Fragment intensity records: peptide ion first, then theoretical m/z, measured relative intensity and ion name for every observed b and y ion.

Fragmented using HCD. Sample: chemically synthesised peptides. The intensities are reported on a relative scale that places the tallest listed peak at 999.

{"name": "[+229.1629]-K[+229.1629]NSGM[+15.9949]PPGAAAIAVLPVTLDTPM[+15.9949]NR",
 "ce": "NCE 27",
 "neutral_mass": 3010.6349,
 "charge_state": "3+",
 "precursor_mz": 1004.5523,
 "mz": [870.498, 820.963, 927.040, 1159.578, 785.445, 728.903, 693.384, 1272.662, 580.292, 634.298, 657.866, 992.560, 1010.548, 1371.730, 963.456, 636.834, 749.325, 1442.767, 496.784, 533.250, 862.409, 1189.680, 545.310, 622.347, 1025.100, 1062.525, 175.119, 1555.851, 1626.888, 1853.072],
 "y": [999, 839, 799, 779, 529, 410, 170, 150, 140, 130, 110, 110, 90, 80, 70, 60, 60, 60, 50, 50, 40, 30, 20, 20, 20, 20, 10, 10, 10, 10],
 "annotation": ["b14^2+", "b13^2+", "b15^2+", "y10", "b12^2+", "b11^2+", "b10^2+", "y11", "y10^2+", "y5", "b9^2+", "b5", "y20^2+", "y12", "y8", "y11^2+", "y6", "y13", "b5^2+", "y4", "y7", "b20^2+", "b6^2+", "b8^2+", "b17^2+", "y9", "y1", "y14", "y15", "b15"]}

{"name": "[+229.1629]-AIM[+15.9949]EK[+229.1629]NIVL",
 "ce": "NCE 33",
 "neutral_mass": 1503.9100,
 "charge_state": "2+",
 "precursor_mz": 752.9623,
 "mz": [687.415, 637.881, 581.339, 301.207, 414.291, 815.555, 524.317, 231.170, 944.598, 1091.633, 690.369, 1204.717, 561.327],
 "y": [999, 859, 387, 333, 279, 118, 97, 54, 54, 54, 43, 43, 32],
 "annotation": ["b8^2+", "b7^2+", "b6^2+", "b1", "b2", "y5", "b5^2+", "y2", "y6", "y7", "b4", "y8", "b3"]}

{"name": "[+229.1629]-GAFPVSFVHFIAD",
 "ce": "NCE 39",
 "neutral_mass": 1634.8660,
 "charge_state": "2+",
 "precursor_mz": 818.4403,
 "mz": [1034.587, 935.519, 505.297, 586.327, 788.450, 701.418, 358.229, 659.861, 287.192, 602.293, 205.082, 716.403, 1171.646],
 "y": [999, 779, 729, 679, 629, 280, 200, 170, 60, 60, 20, 20, 20],
 "annotation": ["b8", "b7", "b3", "b9^2+", "b6", "b5", "b2", "b10^2+", "b1", "y5", "y2", "b11^2+", "b9"]}

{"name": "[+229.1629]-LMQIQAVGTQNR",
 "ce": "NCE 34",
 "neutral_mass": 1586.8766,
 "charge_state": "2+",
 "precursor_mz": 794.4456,
 "mz": [343.254, 602.353, 1245.637, 474.295, 873.454, 914.533, 843.496, 175.119, 715.437, 1114.596, 986.538, 1013.602, 745.395, 575.290, 674.358, 1070.623, 289.162, 518.268, 1171.671, 417.220, 1299.729],
 "y": [999, 699, 649, 539, 440, 430, 420, 410, 400, 350, 300, 300, 280, 250, 170, 110, 60, 50, 50, 40, 30],
 "annotation": ["b1", "b3", "y11", "b2", "y8", "b6", "b5", "y1", "b4", "y10", "y9", "b7", "y7", "y5", "y6", "b8", "y2", "y4", "b9", "y3", "b10"]}

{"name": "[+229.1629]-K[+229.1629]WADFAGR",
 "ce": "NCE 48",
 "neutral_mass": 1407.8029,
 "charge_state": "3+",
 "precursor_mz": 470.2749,
 "mz": [450.246, 480.289, 175.119, 294.218, 303.178, 232.140, 422.776, 387.257, 565.273, 636.310, 822.389, 587.428, 553.824],
 "y": [999, 919, 789, 190, 160, 140, 140, 90, 90, 90, 90, 40, 20],
 "annotation": ["y4", "b4^2+", "y1", "b1^2+", "y3", "y2", "b3^2+", "b2^2+", "y5", "y6", "y7", "b1", "b5^2+"]}

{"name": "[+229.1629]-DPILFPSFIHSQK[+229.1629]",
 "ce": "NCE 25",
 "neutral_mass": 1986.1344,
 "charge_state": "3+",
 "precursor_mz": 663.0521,
 "mz": [591.366, 364.716, 728.425, 815.486, 698.895, 376.276, 742.411, 821.980, 345.197, 586.835, 1259.724, 668.418, 504.334, 1146.640, 806.440, 421.258, 555.334, 660.369, 999.571, 494.793, 841.509],
 "y": [999, 769, 749, 689, 569, 450, 440, 410, 400, 400, 380, 330, 310, 260, 180, 160, 150, 140, 100, 90, 90],
 "annotation": ["y3", "y4^2+", "y4", "b5", "b10^2+", "y1", "b11^2+", "y12^2+", "b1", "y8^2+", "b9", "b4", "y2", "b8", "b12^2+", "y5^2+", "b3", "y9^2+", "b7", "y6^2+", "y5"]}

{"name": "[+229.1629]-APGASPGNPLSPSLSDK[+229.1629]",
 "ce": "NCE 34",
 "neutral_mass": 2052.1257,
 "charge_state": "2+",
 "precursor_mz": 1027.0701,
 "mz": [875.504, 301.207, 376.276, 876.970, 1172.672, 613.351, 881.468, 962.536, 1440.790, 526.319, 1178.637, 578.335, 1091.605, 491.303, 720.898, 691.419, 1527.822, 767.425, 455.282, 1286.715, 1677.865, 586.840, 778.451],
 "y": [999, 819, 729, 719, 659, 539, 470, 400, 270, 240, 240, 220, 160, 110, 110, 80, 80, 70, 60, 60, 60, 50, 40],
 "annotation": ["y6", "b1", "y1", "y16^2+", "y9", "b5", "b8", "y7", "y12", "b4", "b11", "y3", "b10", "y2", "y12^2+", "y4", "y13", "b7", "b3", "y10", "b16", "y9^2+", "y5"]}

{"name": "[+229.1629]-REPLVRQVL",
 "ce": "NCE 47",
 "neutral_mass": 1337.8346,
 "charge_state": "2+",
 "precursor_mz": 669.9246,
 "mz": [824.535, 490.814, 386.271, 515.314, 363.229, 725.451, 953.578, 132.102, 612.367, 412.763, 980.620, 231.170, 614.398, 554.843, 727.482],
 "y": [999, 749, 739, 330, 280, 230, 210, 180, 160, 140, 130, 110, 100, 80, 40],
 "annotation": ["y7", "b6^2+", "b1", "b2", "b4^2+", "b4", "y8", "y1", "b3", "b5^2+", "b6", "y2", "y5", "b7^2+", "y6"]}

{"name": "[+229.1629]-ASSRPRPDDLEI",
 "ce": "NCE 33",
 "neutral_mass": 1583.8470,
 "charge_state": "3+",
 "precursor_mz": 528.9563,
 "mz": [606.320, 316.190, 727.383, 132.102, 548.807, 442.767, 662.862, 954.489, 388.239, 475.271, 261.145],
 "y": [999, 799, 799, 599, 400, 333, 266, 266, 133, 133, 67],
 "annotation": ["b9^2+", "b4^2+", "b11^2+", "y1", "b8^2+", "b6^2+", "b10^2+", "y8", "b2", "b3", "y2"]}

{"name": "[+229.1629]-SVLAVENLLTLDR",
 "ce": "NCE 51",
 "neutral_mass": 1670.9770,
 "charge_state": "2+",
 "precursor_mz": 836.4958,
 "mz": [317.202, 175.119, 600.392, 416.271, 529.355, 699.460, 828.503, 290.146, 942.546, 403.230, 504.278, 617.362, 844.489, 730.446],
 "y": [999, 829, 749, 649, 619, 230, 160, 70, 70, 50, 40, 30, 20, 10],
 "annotation": ["b1", "y1", "b4", "b2", "b3", "b5", "b6", "y2", "b7", "y3", "y4", "y5", "y7", "y6"]}

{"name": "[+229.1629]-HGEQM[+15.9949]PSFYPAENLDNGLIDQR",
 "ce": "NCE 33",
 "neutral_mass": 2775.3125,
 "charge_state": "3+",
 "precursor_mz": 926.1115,
 "mz": [414.697, 303.178, 828.387, 341.180, 1454.723, 681.352, 815.437, 930.464, 506.740, 418.204, 553.293, 701.394, 727.865, 1159.540, 1322.604, 465.736, 580.274, 1157.591, 1043.548, 175.119, 531.289, 367.229, 661.805, 1286.634, 1357.671, 463.224, 809.397, 810.372, 1012.472, 644.373, 1617.787, 424.251, 710.332],
 "y": [999, 949, 589, 410, 400, 310, 300, 290, 240, 170, 160, 160, 150, 150, 150, 130, 130, 120, 110, 100, 100, 90, 90, 80, 70, 50, 40, 40, 40, 30, 30, 20, 20],
 "annotation": ["b5^2+", "y2", "b5", "b4^2+", "y13", "b4", "y7", "y8", "b7^2+", "y3", "b3", "y6", "y13^2+", "b8", "b9", "y8^2+", "b8^2+", "y10", "y9", "y1", "y4", "b1", "b9^2+", "y11", "y12", "b6^2+", "y14^2+", "b12^2+", "b7", "y5", "y14", "b2", "b10^2+"]}

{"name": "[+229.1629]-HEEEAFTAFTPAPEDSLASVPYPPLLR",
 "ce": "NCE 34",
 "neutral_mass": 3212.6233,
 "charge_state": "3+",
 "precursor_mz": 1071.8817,
 "mz": [855.509, 825.394, 1291.616, 595.393, 972.462, 1041.609, 1144.547, 1112.646, 413.201, 1392.663, 1073.510, 754.357, 537.259, 1560.753, 1653.885, 954.577, 1312.762, 175.119, 572.777, 486.735, 625.314, 1225.730, 1821.974, 367.229, 377.682, 696.835, 1427.789],
 "y": [999, 300, 270, 250, 230, 230, 220, 210, 180, 170, 160, 140, 130, 110, 110, 100, 100, 90, 90, 80, 80, 80, 50, 40, 40, 40, 30],
 "annotation": ["y7", "b5", "b9", "y5", "b6", "y9", "b8", "y10", "b5^2+", "b10", "b7", "b4", "b7^2+", "b12", "y15", "y8", "y12", "y1", "b8^2+", "b6^2+", "b3", "y11", "y17", "b1", "b4^2+", "b10^2+", "y13"]}

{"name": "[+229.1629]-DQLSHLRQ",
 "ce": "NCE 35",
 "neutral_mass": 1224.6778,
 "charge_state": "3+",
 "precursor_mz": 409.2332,
 "mz": [473.256, 345.197, 416.262, 553.320, 640.353, 586.340, 277.164, 673.372, 303.178, 147.076, 320.680],
 "y": [999, 470, 340, 250, 240, 180, 160, 110, 90, 50, 30],
 "annotation": ["b2", "b1", "y3", "y4", "y5", "b3", "y4^2+", "b4", "y2", "y1", "y5^2+"]}

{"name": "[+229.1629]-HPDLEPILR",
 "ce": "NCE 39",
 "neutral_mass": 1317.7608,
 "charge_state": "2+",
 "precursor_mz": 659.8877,
 "mz": [367.229, 952.546, 498.340, 740.466, 175.119, 579.309, 821.435, 459.748, 411.221, 346.700, 692.393, 288.203, 855.493, 1031.572, 627.382, 464.282, 918.488, 401.287],
 "y": [999, 779, 689, 539, 470, 280, 200, 180, 100, 60, 60, 50, 50, 40, 30, 20, 20, 10],
 "annotation": ["b1", "y8", "y4", "y6", "y1", "b3", "b5", "b6^2+", "b5^2+", "b4^2+", "b4", "y2", "y7", "b7", "y5", "b2", "b6", "y3"]}